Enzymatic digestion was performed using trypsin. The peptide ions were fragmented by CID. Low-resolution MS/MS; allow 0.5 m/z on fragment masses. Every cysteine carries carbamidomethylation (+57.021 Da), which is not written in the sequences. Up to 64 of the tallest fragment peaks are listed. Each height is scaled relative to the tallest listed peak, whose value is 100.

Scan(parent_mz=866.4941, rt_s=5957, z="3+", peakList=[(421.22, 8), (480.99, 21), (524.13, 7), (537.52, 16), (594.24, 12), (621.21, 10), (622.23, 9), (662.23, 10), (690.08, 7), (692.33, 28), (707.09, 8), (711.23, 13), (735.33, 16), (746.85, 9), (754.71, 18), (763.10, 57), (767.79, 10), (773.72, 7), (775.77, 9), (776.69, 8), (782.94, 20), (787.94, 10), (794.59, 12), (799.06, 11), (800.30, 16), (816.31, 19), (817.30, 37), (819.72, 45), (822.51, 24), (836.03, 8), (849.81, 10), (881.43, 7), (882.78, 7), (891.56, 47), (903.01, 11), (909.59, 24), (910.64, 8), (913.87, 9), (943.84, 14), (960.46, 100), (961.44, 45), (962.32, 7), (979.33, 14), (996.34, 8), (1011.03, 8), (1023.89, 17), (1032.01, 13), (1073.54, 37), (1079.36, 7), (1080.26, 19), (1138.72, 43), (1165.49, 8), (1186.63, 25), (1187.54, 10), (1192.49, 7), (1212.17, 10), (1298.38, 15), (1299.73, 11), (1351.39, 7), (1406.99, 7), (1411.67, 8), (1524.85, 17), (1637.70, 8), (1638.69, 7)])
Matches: {"NVFNDLLSPGQLLIIPQNYVVLK": 0.65, "NVFNDLISPGQLLIIPQNYVVLK": 0.30}
Precursor neutral mass: 2596.460 Da
Ions assigned (first sequence): y8 960.46; b14++ 763.10; y16++ 891.56; y8 isotope 961.44; b15++ 819.72; y9 1073.54; y10 1186.63; y8++ 480.99; b7 816.31; b14 1524.85; y9++ 537.52; y6 735.33; y11 1299.73; y10 isotope 1187.54; y5 621.21; b13 1411.67; b15 1637.70; y12++ 707.09; b15 isotope 1638.69; y21++ 1192.49